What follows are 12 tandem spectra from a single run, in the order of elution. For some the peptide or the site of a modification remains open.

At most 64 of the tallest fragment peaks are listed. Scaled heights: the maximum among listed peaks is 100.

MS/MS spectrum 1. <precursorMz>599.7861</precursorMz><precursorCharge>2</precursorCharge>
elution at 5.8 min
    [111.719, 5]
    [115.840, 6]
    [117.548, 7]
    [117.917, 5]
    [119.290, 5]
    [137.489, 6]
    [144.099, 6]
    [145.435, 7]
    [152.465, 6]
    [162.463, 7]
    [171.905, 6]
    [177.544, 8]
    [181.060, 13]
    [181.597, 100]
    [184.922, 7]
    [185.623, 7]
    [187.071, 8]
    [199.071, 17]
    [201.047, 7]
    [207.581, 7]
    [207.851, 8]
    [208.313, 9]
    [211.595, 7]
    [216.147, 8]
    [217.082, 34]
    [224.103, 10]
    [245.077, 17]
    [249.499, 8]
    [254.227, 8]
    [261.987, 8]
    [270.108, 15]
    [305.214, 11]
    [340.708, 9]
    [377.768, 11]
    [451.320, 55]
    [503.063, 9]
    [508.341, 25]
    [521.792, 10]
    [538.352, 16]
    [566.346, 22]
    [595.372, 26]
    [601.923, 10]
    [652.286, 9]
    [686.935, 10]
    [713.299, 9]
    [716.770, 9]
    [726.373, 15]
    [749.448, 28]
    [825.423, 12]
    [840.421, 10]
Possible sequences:
1. [Acetyl]-MAEVDWIHR (0.50)
2. anything else (0.50)
Observed mass: 1197.558 Da
Labelled peaks: 726.373 is y5, 825.423 is y6

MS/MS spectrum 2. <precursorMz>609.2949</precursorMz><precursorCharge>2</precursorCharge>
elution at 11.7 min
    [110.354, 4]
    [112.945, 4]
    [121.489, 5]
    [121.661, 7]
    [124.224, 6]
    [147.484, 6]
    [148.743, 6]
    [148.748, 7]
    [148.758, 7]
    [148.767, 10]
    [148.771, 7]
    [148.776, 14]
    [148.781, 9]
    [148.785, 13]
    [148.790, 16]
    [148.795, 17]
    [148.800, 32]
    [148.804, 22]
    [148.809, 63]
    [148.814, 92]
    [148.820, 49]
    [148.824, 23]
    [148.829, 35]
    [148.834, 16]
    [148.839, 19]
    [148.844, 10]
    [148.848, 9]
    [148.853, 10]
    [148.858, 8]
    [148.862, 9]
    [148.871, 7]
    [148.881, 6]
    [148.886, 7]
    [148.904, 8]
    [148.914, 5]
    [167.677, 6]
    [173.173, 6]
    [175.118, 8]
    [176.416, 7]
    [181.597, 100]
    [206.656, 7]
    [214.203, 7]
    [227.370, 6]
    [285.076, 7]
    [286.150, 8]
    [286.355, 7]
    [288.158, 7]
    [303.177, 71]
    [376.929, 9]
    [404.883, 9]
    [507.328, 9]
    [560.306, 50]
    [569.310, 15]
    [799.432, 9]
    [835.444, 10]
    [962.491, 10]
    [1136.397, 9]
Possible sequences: no confident match
Observed mass: 1216.575 Da

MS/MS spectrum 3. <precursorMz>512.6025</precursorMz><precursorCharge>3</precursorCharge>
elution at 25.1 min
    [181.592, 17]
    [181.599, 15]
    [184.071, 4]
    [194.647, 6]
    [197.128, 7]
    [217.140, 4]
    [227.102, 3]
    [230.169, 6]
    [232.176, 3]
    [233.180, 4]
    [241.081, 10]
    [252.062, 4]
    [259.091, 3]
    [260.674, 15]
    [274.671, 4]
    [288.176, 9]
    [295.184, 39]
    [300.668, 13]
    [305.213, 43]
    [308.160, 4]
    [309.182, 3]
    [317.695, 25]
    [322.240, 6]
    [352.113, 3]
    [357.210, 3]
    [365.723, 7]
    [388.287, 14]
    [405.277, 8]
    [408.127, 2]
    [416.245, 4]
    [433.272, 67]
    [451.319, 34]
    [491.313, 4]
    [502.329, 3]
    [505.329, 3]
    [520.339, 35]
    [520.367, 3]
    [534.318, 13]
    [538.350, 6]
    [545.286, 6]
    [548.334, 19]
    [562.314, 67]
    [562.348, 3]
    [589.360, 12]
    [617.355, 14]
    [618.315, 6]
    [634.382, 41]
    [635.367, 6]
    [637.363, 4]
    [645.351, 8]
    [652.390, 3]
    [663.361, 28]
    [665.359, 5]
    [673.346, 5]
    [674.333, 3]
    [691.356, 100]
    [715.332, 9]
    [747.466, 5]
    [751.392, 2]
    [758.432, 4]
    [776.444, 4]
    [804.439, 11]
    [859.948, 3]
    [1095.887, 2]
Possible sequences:
1. [TMTpro]-QEELNS[Phospho]K[TMTpro] (0.95)
Calculated mass: 1534.7889 Da; Intensity explained: 65%; Backbone bonds with an ion: 6 of 6; Observed mass: 1534.786 Da
Labelled peaks: 241.081 is int(EE-H2O), 259.091 is int(EE), 260.674 is y2-H3PO4++, 305.213 is intact tag, 317.695 is y3-H3PO4++, 405.277 is a1, 433.272 is b1, 451.319 is y1, 520.339 is y2-H3PO4, 534.318 is a2, 545.286 is b2-NH3, 562.314 is b2, 618.315 is y2, 634.382 is y3-H3PO4, 663.361 is a3, 673.346 is b3-H2O, 674.333 is b3-NH3, 691.356 is b3, 715.332 is y3-NH3, 747.466 is y4-H3PO4, 776.444 is a4, 804.439 is b4

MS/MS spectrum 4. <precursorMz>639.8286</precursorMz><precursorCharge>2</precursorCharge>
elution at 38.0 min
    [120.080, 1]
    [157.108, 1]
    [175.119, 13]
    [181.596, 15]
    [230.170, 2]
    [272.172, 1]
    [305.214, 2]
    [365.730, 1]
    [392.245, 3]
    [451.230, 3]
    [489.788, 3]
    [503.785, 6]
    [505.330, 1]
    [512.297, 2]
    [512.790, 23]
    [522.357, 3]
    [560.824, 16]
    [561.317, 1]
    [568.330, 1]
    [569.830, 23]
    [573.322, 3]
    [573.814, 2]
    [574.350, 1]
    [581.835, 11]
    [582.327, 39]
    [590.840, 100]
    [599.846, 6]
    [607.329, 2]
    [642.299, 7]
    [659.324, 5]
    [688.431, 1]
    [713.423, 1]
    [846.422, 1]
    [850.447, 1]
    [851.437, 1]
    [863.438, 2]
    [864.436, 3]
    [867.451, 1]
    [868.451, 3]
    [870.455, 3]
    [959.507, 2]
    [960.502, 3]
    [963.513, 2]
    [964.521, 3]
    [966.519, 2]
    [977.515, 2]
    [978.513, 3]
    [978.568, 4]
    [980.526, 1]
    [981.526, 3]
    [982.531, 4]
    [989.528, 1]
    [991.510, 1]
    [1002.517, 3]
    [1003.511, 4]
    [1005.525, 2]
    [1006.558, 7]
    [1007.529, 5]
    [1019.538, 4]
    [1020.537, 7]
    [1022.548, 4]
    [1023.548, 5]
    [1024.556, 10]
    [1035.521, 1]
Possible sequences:
1. [TMTpro]-SLS[Phospho]RFER (0.75)
2. anything else (0.25)
Observed mass: 1277.643 Da
Labelled peaks: 120.080 is immonium F, 157.108 is y1-H2O, 175.119 is y1, 305.214 is intact tag, 365.730 is b4-H3PO4++, 392.245 is b1, 451.230 is y3, 503.785 is b6-H3PO4++, 505.330 is b2, 574.350 is b3-H3PO4, 590.840 is parent-H3PO4++, 607.329 is y4, 1006.558 is b6-H3PO4

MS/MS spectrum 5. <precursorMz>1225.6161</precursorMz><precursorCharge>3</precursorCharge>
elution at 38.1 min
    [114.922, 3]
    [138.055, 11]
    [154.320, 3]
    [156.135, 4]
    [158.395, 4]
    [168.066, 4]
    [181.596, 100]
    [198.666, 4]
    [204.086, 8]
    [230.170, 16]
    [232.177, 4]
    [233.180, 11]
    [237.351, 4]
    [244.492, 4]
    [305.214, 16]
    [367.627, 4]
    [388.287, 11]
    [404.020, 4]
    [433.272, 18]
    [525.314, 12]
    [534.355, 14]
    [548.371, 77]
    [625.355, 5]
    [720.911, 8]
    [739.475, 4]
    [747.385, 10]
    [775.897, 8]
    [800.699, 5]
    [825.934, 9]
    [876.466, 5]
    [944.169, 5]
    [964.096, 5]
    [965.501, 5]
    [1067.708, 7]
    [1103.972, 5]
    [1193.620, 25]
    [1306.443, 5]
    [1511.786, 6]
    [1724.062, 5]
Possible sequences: no reliable match
Observed mass: 3673.826 Da

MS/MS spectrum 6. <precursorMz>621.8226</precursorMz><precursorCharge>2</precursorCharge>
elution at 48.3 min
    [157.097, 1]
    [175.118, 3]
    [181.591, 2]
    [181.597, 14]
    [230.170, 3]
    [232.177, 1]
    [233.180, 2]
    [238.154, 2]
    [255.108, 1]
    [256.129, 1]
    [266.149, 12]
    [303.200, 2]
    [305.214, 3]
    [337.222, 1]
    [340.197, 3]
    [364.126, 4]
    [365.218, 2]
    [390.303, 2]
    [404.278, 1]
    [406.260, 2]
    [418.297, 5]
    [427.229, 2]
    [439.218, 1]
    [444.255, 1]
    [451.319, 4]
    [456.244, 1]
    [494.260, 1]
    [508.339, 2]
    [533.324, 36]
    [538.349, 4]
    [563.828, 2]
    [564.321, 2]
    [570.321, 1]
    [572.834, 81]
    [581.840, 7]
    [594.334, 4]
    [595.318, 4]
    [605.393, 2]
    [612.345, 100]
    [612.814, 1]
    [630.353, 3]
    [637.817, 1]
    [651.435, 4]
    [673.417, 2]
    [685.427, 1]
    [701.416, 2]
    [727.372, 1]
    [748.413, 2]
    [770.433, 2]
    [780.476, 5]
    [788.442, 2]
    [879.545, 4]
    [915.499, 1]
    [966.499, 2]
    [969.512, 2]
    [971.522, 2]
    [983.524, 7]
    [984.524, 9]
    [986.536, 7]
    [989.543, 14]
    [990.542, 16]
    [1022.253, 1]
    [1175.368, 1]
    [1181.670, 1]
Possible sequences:
1. [TMTpro]-LDPASLS[Phospho]R (0.60)
2. [TMTpro]-LDPAS[Phospho]LSR (0.10)
3. anything else (0.30)
The peaks do not settle the modification site.
Observed mass: 1241.631 Da
Labelled peaks (top candidate): 175.118 is y1, 256.129 is int(PAS), 305.214 is intact tag, 390.303 is a1, 418.297 is b1, 444.255 is y4-H3PO4, 533.324 is b2, 572.834 is parent-H3PO4++, 612.345 is y6-H3PO4, 612.814 is parent-H2O++, 673.417 is a4, 701.416 is b4, 727.372 is y7-H3PO4, 770.433 is b5-H2O, 788.442 is b5

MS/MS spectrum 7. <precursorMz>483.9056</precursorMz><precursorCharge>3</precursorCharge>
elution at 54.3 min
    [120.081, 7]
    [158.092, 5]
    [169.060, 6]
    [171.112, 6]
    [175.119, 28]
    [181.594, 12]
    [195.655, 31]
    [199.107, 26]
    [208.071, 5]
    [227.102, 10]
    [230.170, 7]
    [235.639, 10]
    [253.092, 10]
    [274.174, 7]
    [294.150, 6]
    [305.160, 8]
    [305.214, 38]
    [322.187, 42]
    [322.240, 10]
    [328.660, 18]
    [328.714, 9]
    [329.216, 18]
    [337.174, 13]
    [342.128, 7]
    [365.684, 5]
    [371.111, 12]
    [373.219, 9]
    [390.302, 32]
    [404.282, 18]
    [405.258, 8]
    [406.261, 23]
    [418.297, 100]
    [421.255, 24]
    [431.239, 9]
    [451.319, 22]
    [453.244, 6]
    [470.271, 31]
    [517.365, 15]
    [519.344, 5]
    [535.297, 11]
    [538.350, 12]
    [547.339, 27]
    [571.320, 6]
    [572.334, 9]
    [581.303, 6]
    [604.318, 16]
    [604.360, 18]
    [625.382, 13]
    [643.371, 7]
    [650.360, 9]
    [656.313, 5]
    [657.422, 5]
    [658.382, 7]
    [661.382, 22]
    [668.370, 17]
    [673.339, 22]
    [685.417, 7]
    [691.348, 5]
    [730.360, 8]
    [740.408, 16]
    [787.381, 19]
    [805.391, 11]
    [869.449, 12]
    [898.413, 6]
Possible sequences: none found
Observed mass: 1448.695 Da

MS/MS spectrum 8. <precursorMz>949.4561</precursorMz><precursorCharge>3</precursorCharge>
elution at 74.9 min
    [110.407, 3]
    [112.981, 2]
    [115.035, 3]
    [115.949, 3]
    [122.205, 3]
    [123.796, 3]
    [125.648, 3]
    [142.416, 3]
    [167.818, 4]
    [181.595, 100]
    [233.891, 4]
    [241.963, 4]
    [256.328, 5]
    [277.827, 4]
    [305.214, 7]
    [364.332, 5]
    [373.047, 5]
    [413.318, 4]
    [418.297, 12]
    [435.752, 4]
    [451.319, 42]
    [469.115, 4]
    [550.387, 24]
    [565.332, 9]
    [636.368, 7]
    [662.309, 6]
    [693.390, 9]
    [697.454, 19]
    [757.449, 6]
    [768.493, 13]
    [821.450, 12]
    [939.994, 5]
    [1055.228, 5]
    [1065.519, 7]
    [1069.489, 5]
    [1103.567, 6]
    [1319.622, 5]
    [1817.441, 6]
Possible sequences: unassigned
Observed mass: 2845.346 Da

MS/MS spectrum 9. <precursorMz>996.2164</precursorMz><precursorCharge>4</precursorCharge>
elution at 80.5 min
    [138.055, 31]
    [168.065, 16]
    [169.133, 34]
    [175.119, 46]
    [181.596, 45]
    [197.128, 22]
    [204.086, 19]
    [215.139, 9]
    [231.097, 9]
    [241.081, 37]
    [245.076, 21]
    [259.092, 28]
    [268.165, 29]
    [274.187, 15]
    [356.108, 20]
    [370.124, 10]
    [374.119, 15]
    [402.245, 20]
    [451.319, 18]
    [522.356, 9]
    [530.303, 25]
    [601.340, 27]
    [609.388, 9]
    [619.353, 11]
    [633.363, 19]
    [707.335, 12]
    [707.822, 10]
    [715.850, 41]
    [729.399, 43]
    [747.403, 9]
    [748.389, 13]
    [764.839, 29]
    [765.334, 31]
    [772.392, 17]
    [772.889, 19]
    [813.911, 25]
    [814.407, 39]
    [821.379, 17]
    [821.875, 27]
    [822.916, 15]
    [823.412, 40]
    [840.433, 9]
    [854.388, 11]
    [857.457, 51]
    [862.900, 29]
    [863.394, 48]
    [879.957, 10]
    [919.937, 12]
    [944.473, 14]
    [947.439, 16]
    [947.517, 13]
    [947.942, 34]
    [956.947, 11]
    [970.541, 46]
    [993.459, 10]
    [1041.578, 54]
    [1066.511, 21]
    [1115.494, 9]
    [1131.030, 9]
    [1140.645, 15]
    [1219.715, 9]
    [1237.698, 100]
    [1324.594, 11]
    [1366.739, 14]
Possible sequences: none found
Observed mass: 3980.836 Da

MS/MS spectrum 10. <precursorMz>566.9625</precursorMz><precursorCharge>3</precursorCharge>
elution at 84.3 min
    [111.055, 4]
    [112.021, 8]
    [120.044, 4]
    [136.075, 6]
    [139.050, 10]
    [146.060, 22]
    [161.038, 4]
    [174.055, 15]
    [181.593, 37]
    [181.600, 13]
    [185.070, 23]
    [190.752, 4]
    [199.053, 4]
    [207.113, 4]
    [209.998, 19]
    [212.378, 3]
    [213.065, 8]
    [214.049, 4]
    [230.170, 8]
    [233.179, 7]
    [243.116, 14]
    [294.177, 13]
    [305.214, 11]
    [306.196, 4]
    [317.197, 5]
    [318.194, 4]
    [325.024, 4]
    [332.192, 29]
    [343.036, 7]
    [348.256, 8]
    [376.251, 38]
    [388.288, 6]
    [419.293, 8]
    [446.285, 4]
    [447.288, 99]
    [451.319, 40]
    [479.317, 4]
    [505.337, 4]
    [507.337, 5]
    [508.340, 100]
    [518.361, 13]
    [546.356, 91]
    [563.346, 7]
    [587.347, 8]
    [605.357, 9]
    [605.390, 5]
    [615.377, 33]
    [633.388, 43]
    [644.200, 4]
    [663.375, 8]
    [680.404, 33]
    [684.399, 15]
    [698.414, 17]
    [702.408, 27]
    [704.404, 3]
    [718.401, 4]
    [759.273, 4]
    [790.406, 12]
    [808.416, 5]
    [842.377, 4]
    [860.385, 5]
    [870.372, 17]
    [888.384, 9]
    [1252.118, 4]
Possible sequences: no confident match
Observed mass: 1697.866 Da

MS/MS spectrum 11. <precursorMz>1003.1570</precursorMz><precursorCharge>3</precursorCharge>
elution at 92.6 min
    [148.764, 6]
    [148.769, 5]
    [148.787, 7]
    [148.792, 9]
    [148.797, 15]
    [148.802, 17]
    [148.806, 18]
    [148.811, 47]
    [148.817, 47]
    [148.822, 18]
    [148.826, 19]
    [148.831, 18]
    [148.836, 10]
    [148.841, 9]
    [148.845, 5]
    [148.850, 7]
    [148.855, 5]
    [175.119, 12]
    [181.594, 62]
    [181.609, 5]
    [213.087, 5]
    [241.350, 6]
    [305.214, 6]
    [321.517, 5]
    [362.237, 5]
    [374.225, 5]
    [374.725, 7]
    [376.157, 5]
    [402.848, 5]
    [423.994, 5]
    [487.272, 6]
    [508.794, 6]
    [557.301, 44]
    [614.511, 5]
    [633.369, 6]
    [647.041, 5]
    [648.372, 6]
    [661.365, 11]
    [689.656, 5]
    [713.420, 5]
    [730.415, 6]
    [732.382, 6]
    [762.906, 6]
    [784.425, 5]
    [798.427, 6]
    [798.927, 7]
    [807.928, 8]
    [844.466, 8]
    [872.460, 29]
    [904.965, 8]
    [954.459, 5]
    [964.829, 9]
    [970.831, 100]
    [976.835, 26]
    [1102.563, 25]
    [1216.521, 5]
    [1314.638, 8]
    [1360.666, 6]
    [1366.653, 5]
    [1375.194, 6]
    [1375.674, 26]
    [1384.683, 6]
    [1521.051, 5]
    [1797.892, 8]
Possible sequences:
1. [TMTpro]-AASGRPEAS[Phospho]PLGSGAPDLQEAMQNLR (0.90)
Calculated mass: 3006.4555 Da; Intensity explained: 17%; Backbone bonds with an ion: 6 of 25; Observed mass: 3006.449 Da
Labelled peaks: 175.119 is y1, 305.214 is intact tag, 374.225 is b5++, 487.272 is b7++, 557.301 is b9-H3PO4++, 730.415 is b5-NH3, 732.382 is y6, 762.906 is b14-H3PO4++, 798.427 is b15-H3PO4++, 798.927 is b15-H3PO4++ isotope, 1102.563 is y9, 1314.638 is y11

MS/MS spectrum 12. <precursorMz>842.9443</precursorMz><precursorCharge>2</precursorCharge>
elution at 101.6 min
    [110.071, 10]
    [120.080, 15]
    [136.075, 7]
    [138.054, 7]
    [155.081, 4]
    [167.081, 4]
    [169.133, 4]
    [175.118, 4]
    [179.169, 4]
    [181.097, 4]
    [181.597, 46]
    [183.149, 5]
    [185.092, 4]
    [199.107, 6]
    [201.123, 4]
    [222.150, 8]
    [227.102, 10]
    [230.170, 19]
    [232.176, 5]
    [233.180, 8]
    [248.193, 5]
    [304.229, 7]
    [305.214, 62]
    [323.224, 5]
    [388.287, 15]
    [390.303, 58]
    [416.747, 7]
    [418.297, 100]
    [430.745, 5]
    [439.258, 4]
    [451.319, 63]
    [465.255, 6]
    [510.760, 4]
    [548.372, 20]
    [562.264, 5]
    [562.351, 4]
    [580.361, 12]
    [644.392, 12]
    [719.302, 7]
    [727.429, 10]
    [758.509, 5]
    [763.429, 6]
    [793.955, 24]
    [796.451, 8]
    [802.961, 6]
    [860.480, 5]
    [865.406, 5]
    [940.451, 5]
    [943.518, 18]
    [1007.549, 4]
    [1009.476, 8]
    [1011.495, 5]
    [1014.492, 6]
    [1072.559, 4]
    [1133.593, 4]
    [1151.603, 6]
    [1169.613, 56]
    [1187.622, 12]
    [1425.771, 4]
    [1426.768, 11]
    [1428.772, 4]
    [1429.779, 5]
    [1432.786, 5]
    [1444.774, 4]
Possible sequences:
1. [TMTpro]-LPEFS[Phospho]FEK[TMTpro] (0.98)
Calculated mass: 1683.8770 Da; Intensity explained: 59%; Backbone bonds with an ion: 5 of 7; Observed mass: 1683.874 Da
Labelled peaks: 120.080 is immonium F, 199.107 is int(PE-CO), 227.102 is int(PE), 305.214 is intact tag, 390.303 is a1, 418.297 is b1, 451.319 is y1, 562.351 is y2-H2O, 580.361 is y2, 644.392 is b3, 727.429 is y3, 793.955 is parent-H3PO4++, 796.451 is y4-H3PO4, 860.480 is b5-H3PO4, 940.451 is b5-H2O, 943.518 is y5-H3PO4, 1007.549 is b6-H3PO4, 1072.559 is y6-H3PO4, 1169.613 is y7-H3PO4

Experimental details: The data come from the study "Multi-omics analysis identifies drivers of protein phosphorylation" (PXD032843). Species of origin: Mus musculus. Recorded for this sample: strain: Collaborative Cross strains (mixed in multiplex); material: heart; treatment: fasted 6 hours; extract: Fe-NTA phosphopeptide enrichment; multiplexed samples: male and female mice of 58 Collaborative Cross strains plus pooled reference. The sample was digested using trypsin. Acquired with HCD fragmentation.